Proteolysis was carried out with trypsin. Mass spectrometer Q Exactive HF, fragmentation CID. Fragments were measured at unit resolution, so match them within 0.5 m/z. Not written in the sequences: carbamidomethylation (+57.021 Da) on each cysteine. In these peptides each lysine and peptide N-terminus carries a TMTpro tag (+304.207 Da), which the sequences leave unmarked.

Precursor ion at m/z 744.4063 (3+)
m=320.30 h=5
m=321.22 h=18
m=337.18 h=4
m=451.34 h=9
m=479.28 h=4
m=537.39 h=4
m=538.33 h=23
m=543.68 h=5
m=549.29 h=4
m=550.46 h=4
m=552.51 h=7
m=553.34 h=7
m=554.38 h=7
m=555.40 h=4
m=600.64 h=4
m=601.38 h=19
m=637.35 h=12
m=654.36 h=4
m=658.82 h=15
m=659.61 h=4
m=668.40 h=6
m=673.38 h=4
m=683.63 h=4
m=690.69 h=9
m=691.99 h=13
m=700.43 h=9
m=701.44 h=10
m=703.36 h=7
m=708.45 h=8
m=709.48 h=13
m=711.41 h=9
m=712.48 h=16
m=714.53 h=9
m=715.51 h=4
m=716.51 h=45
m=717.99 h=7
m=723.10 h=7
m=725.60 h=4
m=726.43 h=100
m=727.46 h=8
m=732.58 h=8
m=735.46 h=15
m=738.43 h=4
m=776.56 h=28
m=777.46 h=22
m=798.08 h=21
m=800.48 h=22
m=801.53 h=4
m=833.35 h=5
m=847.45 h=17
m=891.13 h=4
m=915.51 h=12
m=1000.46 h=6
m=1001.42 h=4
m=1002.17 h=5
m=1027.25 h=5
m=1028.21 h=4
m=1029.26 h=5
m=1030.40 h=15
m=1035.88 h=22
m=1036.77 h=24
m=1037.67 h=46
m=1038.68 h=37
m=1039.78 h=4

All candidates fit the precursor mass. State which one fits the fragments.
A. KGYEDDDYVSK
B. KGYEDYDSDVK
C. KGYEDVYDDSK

Answer: A
Matched b and y ion counts: 14 for A, 8 for B and 10 for C.

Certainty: firm, 99%
Interpreted peaks: 451.34 = y1 +K, 538.33 = y2 +S, 637.35 = y3 +V, 800.48 = y4 +Y, 915.51 = y5 +D, 1030.40 = y6 +D, 479.28 = b3 2+ +KGY, 601.38 = b5 2+ +ED, 658.82 = b6 2+ +D, 716.51 = b7 2+ +D, 798.08 = b8 2+ +Y, 847.45 = b9 2+ +V, 891.13 = b10 2+ +S, 776.56 = b2-H2O, 709.48 = a1, 801.53 = y4 M+1